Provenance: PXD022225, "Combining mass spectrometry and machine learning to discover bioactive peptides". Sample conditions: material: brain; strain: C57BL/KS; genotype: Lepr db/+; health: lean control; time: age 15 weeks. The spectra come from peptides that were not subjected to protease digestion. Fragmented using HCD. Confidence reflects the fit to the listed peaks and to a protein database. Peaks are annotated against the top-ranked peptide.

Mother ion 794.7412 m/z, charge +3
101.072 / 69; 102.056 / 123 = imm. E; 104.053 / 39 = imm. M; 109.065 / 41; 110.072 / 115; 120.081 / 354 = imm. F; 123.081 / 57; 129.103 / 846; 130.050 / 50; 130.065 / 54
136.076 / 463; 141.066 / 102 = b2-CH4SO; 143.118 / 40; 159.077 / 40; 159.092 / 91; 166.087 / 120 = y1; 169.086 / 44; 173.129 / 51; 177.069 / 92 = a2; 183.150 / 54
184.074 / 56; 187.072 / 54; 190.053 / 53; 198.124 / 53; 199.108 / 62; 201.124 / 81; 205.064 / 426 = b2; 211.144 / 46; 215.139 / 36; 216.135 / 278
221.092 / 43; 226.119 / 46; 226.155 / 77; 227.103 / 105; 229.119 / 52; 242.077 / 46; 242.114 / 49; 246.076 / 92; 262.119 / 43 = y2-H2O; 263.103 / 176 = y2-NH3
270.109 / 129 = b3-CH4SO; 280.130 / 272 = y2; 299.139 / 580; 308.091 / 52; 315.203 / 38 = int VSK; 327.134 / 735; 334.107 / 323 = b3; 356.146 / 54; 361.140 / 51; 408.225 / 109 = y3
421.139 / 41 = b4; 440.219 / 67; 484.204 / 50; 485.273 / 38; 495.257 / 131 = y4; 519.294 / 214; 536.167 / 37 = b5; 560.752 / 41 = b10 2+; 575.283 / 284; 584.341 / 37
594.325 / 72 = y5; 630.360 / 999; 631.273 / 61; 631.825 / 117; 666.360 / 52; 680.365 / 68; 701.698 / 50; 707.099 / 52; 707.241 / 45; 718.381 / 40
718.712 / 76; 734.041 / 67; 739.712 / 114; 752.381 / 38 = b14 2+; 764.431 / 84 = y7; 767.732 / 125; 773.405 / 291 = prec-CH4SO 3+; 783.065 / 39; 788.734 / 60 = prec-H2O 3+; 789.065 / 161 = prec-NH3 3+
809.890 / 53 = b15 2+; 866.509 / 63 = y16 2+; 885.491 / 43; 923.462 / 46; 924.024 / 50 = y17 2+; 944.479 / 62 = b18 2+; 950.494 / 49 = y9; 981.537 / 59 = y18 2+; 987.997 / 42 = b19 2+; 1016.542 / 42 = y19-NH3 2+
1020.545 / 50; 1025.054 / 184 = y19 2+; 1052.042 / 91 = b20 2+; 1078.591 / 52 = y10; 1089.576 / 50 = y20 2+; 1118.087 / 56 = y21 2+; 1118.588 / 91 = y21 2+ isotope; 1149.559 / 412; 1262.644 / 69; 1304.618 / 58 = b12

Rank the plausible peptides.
{"M[Oxidation]GESDDSILRLAKADGIVSKNF": "99%"}

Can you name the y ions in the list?
y1, y2, y3, y4, y5, y7, y9, y10, y16, y17, y18, y19, y20 and y21.

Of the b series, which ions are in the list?
b2, b3, b4, b5, b10, b12, b14, b15, b18, b19 and b20.